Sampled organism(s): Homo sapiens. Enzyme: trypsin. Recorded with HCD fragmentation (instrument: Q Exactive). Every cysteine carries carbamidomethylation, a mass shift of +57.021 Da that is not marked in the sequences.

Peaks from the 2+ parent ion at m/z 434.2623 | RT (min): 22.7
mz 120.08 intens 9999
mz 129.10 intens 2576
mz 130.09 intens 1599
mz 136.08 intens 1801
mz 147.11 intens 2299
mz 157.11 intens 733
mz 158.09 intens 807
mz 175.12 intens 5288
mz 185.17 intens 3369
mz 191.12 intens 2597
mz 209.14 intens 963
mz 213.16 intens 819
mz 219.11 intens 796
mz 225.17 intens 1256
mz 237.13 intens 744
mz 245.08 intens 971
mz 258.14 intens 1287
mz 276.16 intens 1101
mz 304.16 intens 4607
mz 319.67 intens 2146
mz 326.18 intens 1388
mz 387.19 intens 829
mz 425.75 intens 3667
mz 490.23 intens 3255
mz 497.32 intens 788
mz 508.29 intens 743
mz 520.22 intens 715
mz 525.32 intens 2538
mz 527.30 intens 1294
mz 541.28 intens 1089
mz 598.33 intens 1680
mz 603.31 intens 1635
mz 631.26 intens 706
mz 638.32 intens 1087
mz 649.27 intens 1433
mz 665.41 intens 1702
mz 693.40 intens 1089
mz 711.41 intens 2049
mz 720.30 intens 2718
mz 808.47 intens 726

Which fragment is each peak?
175.12 y1
527.30 y5
598.33 y6
711.41 y7
525.32 b5
693.40 b7
157.11 y1-H2O
158.09 y1-NH3
326.18 y3-NH3
508.29 b5-NH3
497.32 a5
665.41 a7
425.75 precursor-NH3²⁺

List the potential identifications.
RLAPSPAR (confidence 0.99)

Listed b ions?
b5 and b7.